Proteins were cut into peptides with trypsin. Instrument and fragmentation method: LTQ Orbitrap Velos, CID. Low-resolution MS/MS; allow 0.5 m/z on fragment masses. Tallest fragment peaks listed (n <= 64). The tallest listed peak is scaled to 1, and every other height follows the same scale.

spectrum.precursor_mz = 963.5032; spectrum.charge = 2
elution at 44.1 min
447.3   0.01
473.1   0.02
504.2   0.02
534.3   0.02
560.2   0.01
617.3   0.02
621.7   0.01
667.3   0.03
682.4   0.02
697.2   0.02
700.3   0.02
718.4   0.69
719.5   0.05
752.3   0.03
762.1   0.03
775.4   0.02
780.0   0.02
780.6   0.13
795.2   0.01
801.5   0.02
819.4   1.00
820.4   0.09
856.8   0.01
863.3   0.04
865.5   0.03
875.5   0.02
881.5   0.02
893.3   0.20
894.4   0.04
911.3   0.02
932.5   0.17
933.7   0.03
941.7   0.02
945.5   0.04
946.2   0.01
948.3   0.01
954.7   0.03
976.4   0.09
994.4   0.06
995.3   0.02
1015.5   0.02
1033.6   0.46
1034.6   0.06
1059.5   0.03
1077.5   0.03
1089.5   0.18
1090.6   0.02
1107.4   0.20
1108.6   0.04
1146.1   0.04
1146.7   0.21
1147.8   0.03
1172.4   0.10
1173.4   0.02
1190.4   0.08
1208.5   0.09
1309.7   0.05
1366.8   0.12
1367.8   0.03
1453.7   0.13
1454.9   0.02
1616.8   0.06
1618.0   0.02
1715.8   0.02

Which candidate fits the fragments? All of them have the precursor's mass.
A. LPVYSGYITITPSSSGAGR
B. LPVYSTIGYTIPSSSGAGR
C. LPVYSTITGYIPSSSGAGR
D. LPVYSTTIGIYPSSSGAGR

A

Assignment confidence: high
Fragment ions:
- 447.3: y5+
- 534.3: y6+
- 718.4: y8+
- 819.4: y9+
- 932.5: y10+
- 1033.6: y11+
- 1146.7: y12+
- 1309.7: y13+
- 1366.8: y14+
- 1453.7: y15+
- 1616.8: y16+
- 617.3: b6+
- 780.6: b7+
- 893.3: b8+
- 994.4: b9+
- 1107.4: b10+
- 1208.5: b11+
- 801.5: y9-H2O+
- 875.5: b8-H2O+
- 976.4: b9-H2O+
- 1089.5: b10-H2O+
- 752.3: a7+
- 865.5: a8+
- 954.7: prec-H2O++
- 719.5: y8+ M+1
- 820.4: y9+ M+1
- 894.4: b8+ M+1
- 995.3: b9+ M+1
- 1034.6: y11+ M+1
- 1090.6: b10-H2O+ M+1
- 1108.6: b10+ M+1
- 1147.8: y12+ M+1
- 1367.8: y14+ M+1
- 1618.0: y16+ M+1